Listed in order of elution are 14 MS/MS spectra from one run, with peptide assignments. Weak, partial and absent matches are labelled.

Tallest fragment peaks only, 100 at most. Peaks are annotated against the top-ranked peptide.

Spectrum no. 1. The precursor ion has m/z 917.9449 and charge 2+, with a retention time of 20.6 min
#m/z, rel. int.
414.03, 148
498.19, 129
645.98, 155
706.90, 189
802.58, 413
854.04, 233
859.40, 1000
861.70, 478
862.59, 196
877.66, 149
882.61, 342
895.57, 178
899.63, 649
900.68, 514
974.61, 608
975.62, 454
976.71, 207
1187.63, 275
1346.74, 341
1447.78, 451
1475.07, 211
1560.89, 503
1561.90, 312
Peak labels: 861.70 y7+, 976.71 y8+ +D, 974.61 b9+, 1447.78 b13+, 1560.89 b14+ +I, 1346.74 b12+ or y11+, 862.59 y7+ isotope, 975.62 b9+ isotope, 1561.90 b14+ isotope
Proposed sequence: [Carbamidomethyl]-GETSGRVDDNEETIKK - speculative; or GETSGRVD[Carbamidomethyl]DNEETIKK - speculative
The fragments leave the site open.

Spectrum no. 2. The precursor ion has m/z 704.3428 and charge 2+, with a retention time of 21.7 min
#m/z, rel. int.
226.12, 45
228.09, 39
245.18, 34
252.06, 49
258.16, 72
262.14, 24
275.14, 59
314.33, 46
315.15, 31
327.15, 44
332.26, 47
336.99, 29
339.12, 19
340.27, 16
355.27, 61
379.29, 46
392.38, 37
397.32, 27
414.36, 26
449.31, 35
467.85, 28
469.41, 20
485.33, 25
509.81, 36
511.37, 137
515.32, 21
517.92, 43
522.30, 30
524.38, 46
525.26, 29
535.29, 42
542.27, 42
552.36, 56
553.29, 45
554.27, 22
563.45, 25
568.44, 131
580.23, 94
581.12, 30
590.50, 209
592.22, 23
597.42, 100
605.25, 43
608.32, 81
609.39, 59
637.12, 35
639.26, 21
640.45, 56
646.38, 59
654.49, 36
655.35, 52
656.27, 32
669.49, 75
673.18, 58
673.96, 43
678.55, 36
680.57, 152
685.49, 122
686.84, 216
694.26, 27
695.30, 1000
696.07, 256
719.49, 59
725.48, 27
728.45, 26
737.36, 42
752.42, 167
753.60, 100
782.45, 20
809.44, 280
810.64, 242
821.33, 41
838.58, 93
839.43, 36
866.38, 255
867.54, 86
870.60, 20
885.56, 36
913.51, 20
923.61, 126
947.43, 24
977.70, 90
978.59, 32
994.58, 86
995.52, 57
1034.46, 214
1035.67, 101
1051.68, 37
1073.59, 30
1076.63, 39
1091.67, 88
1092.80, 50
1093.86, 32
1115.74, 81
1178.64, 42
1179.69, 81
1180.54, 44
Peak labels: 275.14 y2+ +QK, 608.32 y4+ +FE[Carbamidomethyl], 737.36 y5+ +E, 866.38 y6+ +E, 923.61 y7+ +G, 1179.69 y9+ +KQ, 590.50 y9++, 485.33 b4+, 542.27 b5+ +G, 947.43 b8+ +EEF, 258.16 y2-NH3+, 1034.46 y8-NH3+, 339.12 b3-H2O+, 524.38 b5-H2O+, 782.45 b7-H2O+, 695.30 p-H2O++, 867.54 y6+ isotope, 1180.54 y9+ isotope
Proposed sequence: EVKQGEEFE[Carbamidomethyl]QK - tentative; or EVKQGEEFEQK[Carbamidomethyl] - speculative
The fragments leave the site open.

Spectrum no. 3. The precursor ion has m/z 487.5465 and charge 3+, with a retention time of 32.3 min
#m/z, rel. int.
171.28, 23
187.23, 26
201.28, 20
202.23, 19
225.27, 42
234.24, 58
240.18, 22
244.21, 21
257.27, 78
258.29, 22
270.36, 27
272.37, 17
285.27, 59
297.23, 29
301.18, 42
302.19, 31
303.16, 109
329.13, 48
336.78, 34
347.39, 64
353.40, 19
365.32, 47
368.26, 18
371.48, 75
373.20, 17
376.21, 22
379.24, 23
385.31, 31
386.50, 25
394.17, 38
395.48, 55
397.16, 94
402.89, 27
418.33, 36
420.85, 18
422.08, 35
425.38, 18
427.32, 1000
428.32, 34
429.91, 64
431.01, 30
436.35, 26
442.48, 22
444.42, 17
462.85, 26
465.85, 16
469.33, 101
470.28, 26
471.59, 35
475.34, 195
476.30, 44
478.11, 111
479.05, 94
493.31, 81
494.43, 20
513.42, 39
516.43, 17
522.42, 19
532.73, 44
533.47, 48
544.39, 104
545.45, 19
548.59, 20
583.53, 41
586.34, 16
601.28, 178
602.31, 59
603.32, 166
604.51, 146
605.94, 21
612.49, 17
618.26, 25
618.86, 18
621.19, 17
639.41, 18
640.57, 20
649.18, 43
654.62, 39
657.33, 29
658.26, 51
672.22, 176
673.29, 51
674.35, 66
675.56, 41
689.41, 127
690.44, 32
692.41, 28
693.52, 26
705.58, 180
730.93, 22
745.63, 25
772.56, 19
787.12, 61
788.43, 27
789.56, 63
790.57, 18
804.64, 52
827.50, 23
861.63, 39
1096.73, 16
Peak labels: nothing assigned
Proposed sequence: no peptide assigned

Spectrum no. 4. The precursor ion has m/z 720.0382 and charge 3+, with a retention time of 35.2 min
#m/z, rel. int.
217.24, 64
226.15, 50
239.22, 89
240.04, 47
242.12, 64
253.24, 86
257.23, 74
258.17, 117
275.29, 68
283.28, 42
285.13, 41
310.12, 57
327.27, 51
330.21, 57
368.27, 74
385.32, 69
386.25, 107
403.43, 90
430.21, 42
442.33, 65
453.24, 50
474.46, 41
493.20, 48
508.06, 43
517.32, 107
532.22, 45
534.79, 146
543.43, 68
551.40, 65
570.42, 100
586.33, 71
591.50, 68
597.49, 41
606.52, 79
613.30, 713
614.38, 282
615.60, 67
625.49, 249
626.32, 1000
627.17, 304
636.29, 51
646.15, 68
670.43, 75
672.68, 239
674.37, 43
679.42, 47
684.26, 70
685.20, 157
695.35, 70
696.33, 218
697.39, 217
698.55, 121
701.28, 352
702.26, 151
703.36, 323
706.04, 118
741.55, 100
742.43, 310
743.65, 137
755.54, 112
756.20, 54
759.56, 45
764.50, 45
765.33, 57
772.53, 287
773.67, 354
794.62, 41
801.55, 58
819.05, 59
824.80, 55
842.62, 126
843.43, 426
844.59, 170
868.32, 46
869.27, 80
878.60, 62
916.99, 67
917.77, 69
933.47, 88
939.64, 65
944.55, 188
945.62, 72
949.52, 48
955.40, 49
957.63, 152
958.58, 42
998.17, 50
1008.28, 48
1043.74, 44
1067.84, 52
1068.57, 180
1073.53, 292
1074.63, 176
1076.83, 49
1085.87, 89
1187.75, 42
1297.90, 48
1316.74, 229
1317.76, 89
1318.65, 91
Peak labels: 275.29 y2+ +QK, 403.43 y3+ +Q, 613.30 y5+ +PL, 842.62 y7+ +KT, 957.63 y8+ +D, 1085.87 y9+ +Q, 543.43 y9++, 327.27 b2+ +[Carbamidomethyl]-IR, 442.33 b3+ +D, 570.42 b4+ +Q, 701.28 b5+ +M, 772.53 b6+ +A, 843.43 b7+ +A, 944.55 b8+ +T, 1073.53 b9+ +E, 1316.74 b11+ +QD, 773.67 b13++ +KT, 878.60 b15++ +PL, 257.23 y2-H2O+, 258.17 y2-NH3+, 386.25 y3-NH3+, 939.64 y8-H2O+, 1068.57 y9-NH3+, 755.54 b6-NH3+, 933.47 b16-H2O++, 614.38 y5+ isotope, 702.26 b5+ isotope, 844.59 b7+ isotope, 945.62 b8+ isotope, 958.58 y8+ isotope, 1074.63 b9+ isotope, 1317.76 b11+ isotope
Proposed sequence: [Carbamidomethyl]-IRDQMAATEQDKTPLQQK - fair

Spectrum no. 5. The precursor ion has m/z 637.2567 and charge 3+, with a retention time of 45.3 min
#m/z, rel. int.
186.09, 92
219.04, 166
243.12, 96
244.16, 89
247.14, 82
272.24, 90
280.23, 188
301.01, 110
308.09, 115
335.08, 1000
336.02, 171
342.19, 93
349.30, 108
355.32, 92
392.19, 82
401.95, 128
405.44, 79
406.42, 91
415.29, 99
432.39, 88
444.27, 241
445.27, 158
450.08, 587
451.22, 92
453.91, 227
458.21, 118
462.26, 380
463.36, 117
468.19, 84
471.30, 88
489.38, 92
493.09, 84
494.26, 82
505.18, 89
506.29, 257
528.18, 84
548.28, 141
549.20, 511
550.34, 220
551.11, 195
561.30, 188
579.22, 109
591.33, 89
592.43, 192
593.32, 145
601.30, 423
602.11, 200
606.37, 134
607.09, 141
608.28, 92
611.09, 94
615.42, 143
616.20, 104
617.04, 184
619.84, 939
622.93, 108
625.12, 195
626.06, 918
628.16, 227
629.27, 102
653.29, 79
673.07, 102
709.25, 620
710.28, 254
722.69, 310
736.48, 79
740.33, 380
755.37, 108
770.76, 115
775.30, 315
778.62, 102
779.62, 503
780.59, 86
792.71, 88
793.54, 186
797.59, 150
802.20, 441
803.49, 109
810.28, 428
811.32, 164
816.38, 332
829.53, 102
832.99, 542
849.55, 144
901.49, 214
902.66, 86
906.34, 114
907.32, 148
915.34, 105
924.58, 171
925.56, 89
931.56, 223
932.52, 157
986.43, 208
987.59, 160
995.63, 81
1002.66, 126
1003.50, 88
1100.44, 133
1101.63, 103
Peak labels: 335.08 y2+ +C[Carbamidomethyl]R, 450.08 y3+ +D, 549.20 y4+ +V, 709.25 y5+ +C[Carbamidomethyl], 810.28 y6+ +T, 405.44 y6++, 802.20 y12++, 308.09 b2+ +C[Carbamidomethyl]F, 755.37 b5+ +DK[Carbamidomethyl]F, 915.34 b6+ +C[Carbamidomethyl], 458.21 b6++, 986.43 b7+ +A, 1100.44 b8+ +N, 601.30 b9++ +T, 451.22 y3+ isotope, 550.34 y4+ isotope, 710.28 y5+ isotope, 811.32 y6+ isotope, 987.59 b7+ isotope, 1101.63 b8+ isotope
Proposed sequence: C[Carbamidomethyl]FDK[Carbamidomethyl]FC[Carbamidomethyl]ANTC[Carbamidomethyl]VDC[Carbamidomethyl]R - tentative; or C[Carbamidomethyl]FD[Carbamidomethyl]KFC[Carbamidomethyl]ANTC[Carbamidomethyl]VDC[Carbamidomethyl]R - speculative
The fragments leave the site open.

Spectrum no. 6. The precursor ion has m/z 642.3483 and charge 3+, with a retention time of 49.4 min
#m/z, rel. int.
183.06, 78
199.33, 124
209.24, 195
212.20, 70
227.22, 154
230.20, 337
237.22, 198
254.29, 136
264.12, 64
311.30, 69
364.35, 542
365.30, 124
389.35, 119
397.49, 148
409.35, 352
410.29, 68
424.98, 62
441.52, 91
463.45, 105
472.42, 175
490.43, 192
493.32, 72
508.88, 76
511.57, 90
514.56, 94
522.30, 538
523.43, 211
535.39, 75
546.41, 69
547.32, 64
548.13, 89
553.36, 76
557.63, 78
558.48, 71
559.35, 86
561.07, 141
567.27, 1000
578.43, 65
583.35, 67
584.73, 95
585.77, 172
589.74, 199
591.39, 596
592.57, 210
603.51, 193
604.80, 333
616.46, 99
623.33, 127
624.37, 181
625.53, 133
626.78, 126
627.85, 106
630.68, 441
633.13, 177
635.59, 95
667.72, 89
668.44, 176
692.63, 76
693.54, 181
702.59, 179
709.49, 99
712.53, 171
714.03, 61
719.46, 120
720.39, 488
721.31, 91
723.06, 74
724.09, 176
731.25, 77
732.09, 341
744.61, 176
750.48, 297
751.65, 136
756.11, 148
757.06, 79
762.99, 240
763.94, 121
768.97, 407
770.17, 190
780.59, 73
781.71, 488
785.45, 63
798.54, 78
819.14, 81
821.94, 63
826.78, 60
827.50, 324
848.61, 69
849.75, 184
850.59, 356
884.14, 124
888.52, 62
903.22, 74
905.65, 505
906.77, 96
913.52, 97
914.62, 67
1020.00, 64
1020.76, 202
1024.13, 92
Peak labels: 389.35 y3+ +LTR, 490.43 y4+ +T, 720.39 y6+ +ET, 848.61 y7+ +Q, 424.98 y7++, 732.09 y12++, 781.71 y13++ +V, 567.27 y14+++ +H, 604.80 y15+++ +I, 227.22 b2+ +LI, 364.35 b3+ +H, 463.45 b4+ +V, 719.46 b6+ +QK, 603.51 b10++, 768.97 b13++ +ETT, 472.42 y4-H2O+, 209.24 b2-H2O+, 199.33 a2+, 591.39 y5+ or b5+, 702.59 b6-NH3+ or y6-H2O+, 905.65 b7+ or y8+, 1020.76 b8+ or y9+, 365.30 b3+ isotope, 721.31 y6+ isotope
Proposed sequence: LIHVQKWN[Deamidated]GQETTLTR - good
Modified residues: deamidation on N8
Chemical formula: C85H137N25O26

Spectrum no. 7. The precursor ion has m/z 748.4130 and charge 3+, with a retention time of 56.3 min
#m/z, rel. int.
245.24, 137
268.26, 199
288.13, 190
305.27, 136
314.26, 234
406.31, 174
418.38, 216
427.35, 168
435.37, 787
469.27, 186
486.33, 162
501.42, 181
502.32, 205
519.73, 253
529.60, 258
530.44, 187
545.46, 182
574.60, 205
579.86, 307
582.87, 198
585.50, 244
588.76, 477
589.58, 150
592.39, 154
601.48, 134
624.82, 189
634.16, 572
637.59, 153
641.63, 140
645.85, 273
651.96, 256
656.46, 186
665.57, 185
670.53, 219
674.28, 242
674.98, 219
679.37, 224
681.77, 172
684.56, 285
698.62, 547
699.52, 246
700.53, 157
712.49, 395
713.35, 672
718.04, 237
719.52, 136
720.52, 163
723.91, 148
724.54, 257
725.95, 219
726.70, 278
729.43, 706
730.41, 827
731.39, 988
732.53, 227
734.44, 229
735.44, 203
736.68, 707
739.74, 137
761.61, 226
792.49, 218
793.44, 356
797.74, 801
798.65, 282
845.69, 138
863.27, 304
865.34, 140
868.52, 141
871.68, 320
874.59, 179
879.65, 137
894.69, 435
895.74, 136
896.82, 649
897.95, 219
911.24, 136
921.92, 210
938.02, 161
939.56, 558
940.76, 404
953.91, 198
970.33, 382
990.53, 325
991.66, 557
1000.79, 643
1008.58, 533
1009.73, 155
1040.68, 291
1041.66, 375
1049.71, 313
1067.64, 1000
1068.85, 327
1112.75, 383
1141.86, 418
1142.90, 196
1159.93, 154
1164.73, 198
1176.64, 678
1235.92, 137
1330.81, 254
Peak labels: 305.27 y3+ +ASK, 406.31 y4+ +T, 679.37 y6+ +C[Carbamidomethyl]L, 793.44 y7+ +N, 894.69 y8+ +T, 1008.58 y9+ +N, 1176.64 y11+ +PA, 588.76 y11++, 645.85 y12++ +N, 723.91 y14++ +VG, 486.33 b4+, 585.50 b5+ +V, 698.62 b6+ +I, 797.74 b7+ +V, 896.82 b8+ +V, 953.91 b9+ +G, 1067.64 b10+ +N, 1164.73 b11+ +P, 1235.92 b12+ +A, 725.95 b14++ +NT, 863.27 b16++ +NC[Carbamidomethyl], 970.33 b18++ +LT, 501.42 y5-H2O+, 879.65 y17++ or b8-NH3+, 699.52 b6+ isotope, 798.65 b7+ isotope, 895.74 y8+ isotope, 897.95 b8+ isotope, 1009.73 y9+ isotope
Proposed sequence: KSVK[Carbamyl]VIVVGNPANTNC[Carbamidomethyl]LTASK - fair; or K[Carbamyl]SVKVIVVGNPANTNC[Carbamidomethyl]LTASK - speculative
The fragments leave the site open.

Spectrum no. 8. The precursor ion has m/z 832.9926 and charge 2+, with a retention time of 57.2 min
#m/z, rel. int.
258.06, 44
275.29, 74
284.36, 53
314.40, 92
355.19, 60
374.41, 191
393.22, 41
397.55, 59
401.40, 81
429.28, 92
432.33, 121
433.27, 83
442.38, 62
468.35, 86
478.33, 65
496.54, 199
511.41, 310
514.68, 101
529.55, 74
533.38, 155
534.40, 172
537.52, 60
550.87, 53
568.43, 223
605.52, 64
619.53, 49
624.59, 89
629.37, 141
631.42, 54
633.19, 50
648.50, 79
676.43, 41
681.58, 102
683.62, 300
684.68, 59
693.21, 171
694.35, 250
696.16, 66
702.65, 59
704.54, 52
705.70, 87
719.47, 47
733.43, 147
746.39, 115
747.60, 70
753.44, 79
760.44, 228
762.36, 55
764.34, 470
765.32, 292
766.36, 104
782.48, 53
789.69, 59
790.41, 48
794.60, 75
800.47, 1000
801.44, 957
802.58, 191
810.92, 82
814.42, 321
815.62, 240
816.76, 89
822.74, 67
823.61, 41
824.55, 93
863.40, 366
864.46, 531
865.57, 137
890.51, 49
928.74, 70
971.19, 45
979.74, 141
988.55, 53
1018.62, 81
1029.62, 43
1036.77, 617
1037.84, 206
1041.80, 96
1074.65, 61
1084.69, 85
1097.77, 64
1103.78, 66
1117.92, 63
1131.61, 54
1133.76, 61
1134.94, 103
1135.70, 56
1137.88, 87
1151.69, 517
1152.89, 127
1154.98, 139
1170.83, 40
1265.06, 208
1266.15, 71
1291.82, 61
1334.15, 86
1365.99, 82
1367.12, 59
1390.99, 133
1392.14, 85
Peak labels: nothing assigned
Proposed sequence: unidentified

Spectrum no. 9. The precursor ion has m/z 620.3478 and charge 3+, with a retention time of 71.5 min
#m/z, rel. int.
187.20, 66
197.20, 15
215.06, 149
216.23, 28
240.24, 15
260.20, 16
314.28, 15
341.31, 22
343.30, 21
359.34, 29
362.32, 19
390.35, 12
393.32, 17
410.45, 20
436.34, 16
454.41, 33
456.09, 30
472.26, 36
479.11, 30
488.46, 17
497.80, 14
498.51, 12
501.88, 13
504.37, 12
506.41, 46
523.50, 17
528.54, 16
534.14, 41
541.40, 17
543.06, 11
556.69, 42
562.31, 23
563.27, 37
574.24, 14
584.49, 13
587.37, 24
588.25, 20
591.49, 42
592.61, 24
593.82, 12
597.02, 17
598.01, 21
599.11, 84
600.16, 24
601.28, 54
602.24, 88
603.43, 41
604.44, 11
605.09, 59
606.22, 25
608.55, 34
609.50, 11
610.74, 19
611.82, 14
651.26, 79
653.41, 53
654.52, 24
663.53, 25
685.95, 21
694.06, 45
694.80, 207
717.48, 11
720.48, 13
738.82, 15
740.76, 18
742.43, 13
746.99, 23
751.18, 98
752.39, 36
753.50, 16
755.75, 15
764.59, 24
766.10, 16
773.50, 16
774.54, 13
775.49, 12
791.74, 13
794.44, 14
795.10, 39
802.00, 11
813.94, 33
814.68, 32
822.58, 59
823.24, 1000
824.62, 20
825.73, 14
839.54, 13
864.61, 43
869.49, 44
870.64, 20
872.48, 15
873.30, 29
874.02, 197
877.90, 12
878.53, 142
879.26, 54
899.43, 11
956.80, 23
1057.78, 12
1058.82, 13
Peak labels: 587.37 y5+, 869.49 y7+ +PK[Carbamidomethyl], 751.18 y13++, 823.24 y15++ +GS, 215.06 b2+ +LT, 359.34 b4+ +GS, 694.80 b13++ or y12++, 870.64 y7+ isotope
Proposed sequence: LTGSLSGWTSPK[Carbamidomethyl]DVILK - tentative; or LTGSLSGWTSPKD[Carbamidomethyl]VILK - speculative
The fragments leave the site open.

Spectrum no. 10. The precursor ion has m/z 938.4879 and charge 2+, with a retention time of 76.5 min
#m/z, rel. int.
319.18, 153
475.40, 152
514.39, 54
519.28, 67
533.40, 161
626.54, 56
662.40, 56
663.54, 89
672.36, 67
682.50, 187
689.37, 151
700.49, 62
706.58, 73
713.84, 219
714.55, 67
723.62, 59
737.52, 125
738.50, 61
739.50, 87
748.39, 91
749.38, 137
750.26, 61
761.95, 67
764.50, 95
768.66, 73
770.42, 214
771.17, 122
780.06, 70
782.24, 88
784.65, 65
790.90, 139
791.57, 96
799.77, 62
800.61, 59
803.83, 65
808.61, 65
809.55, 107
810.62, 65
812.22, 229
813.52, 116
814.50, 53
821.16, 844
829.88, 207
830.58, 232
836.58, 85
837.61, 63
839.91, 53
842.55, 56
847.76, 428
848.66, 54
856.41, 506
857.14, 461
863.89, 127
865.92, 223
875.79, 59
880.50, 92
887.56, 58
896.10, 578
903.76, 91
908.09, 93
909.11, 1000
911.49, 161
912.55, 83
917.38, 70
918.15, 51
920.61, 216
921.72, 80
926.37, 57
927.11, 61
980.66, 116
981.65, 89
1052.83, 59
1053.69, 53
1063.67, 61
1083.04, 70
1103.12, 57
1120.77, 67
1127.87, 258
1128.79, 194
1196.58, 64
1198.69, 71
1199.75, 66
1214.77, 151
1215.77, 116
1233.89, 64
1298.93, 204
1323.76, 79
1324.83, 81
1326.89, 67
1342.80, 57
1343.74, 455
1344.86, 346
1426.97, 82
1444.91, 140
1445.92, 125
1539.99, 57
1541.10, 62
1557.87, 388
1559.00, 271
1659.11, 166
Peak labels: nothing assigned
Proposed sequence: no reliable match

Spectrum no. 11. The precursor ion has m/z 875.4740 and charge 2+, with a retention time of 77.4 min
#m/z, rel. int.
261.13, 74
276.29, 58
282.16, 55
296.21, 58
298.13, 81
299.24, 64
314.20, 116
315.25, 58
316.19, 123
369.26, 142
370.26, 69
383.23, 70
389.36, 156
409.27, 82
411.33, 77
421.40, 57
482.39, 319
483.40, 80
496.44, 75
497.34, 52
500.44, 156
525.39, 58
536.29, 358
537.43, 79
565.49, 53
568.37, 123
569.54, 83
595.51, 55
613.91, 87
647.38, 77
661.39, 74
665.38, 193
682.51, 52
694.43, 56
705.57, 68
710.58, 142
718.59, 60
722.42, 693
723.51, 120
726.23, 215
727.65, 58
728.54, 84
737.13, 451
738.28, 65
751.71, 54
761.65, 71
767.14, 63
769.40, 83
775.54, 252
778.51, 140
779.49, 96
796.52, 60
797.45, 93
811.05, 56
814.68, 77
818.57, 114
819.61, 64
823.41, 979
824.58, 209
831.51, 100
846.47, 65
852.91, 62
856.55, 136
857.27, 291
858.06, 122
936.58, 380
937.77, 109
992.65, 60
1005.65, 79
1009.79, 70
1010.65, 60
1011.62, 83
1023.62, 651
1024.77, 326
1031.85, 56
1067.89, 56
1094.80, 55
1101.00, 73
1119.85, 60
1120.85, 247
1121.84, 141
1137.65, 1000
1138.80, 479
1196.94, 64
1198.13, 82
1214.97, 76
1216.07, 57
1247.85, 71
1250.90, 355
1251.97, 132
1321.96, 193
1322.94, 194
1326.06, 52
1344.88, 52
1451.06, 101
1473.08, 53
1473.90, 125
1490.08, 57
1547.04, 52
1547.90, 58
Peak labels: nothing assigned
Proposed sequence: unidentified

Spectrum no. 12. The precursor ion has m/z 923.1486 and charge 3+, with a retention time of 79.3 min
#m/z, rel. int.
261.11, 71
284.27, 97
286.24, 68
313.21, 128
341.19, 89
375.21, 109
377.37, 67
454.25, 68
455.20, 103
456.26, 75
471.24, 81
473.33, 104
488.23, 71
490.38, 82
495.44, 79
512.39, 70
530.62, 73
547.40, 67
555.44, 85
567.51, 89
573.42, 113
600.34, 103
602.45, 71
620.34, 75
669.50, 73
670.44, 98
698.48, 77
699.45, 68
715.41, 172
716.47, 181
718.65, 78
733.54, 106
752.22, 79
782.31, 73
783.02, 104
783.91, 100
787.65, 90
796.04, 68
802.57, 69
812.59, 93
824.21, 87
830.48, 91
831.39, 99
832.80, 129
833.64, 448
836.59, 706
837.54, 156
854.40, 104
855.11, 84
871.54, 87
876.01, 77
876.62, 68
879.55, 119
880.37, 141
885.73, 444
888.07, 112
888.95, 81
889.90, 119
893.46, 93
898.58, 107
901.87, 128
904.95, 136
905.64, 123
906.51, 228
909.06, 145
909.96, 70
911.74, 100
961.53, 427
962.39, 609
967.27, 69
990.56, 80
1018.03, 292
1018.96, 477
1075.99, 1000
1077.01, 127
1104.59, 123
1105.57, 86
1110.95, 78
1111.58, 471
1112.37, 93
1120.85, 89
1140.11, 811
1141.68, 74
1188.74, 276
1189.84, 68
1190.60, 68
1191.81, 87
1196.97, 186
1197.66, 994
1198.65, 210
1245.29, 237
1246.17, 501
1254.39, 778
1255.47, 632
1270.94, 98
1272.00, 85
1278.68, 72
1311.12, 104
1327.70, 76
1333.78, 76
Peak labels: 284.27 y2+ +HK, 454.25 y4+ +AV, 669.50 y6+ +SQ, 512.39 y9++ +LKL, 1120.85 y10+ +P, 1191.81 y11+ +A, 889.90 y16++, 961.53 y18++ +SG, 1018.03 y19++ +L, 1075.99 y20++ +D, 1111.58 y21++ +A, 1254.39 y24++ +NN[Deamidated]G, 836.59 y24+++, 1327.70 y25++ +F, 885.73 y25+++, 261.11 b2+ +IF, 375.21 b3+ +N, 490.38 b4+ +N[Deamidated], 547.40 b5+ +G, 990.56 b10+, 1333.78 b13+ +ITE, 1311.12 b25++, 893.46 y8-NH3+, 600.34 b6-H2O+
Proposed sequence: IFNN[Deamidated]GADLSGITEENAPLKLSQAVHK - tentative; or IFNNGADLSGITEEN[Deamidated]APLKLSQAVHK - speculative
The fragments leave the site open.

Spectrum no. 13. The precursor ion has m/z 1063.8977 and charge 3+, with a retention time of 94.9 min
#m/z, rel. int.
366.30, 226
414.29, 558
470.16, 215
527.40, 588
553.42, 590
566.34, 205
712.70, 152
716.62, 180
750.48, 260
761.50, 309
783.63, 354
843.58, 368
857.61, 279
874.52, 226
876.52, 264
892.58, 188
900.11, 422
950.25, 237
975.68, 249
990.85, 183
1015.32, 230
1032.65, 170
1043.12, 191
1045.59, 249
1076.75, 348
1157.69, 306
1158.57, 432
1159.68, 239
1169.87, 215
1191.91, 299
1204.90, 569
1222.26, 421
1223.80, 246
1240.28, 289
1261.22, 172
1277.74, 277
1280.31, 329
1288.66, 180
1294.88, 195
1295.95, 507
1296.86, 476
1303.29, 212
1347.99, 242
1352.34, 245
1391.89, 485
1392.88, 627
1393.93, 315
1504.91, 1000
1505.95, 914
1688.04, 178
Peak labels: 553.42 y4+, 761.50 y6+ +HA, 874.52 y7+ +L, 1076.75 y9+ +SD, 1347.99 y12+ +SAL, 843.58 y16++, 900.11 y17++ +L, 1015.32 y19++ +DD, 950.25 y28+++, 414.29 b4+, 527.40 b5+ +L, 712.70 b7+ +AN, 783.63 b8+ +A, 1391.89 b14+, 1504.91 b15+ +L, 1158.57 b24++, 857.61 y7-NH3+, 1505.95 b15+ isotope
Proposed sequence: [Carbamidomethyl]-VADALANAAGHLDDLPGALSALSDLHAHKLR - tentative

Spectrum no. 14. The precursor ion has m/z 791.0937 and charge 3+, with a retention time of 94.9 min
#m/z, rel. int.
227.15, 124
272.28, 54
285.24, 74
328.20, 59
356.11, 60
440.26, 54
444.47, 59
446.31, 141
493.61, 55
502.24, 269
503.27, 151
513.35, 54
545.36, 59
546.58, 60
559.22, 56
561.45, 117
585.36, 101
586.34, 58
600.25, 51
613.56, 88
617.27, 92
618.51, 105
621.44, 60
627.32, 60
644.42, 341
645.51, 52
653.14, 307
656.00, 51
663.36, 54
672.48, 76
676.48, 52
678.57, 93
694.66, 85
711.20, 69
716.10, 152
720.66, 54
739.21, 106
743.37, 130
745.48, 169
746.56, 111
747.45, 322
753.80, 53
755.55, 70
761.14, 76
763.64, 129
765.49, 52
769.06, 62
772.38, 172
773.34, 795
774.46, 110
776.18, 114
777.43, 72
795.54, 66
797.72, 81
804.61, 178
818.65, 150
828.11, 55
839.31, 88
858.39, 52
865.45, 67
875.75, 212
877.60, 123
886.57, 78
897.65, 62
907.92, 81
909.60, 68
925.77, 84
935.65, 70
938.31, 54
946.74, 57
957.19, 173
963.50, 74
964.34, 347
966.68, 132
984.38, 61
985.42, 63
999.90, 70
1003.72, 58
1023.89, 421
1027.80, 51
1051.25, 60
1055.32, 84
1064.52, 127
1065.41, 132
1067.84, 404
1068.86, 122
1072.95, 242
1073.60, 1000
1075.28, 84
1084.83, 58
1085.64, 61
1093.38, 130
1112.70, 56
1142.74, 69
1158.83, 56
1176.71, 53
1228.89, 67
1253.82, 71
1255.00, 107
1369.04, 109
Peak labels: nothing assigned
Proposed sequence: unidentified

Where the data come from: The sample was obtained from Mus musculus. The sample: strain: C57BL/6J; material: soleus muscle; treatment: spaceflight. Protease used: trypsin. These spectra were measured on LTQ Orbitrap Elite. Low-resolution MS/MS; allow 0.5 m/z on fragment masses.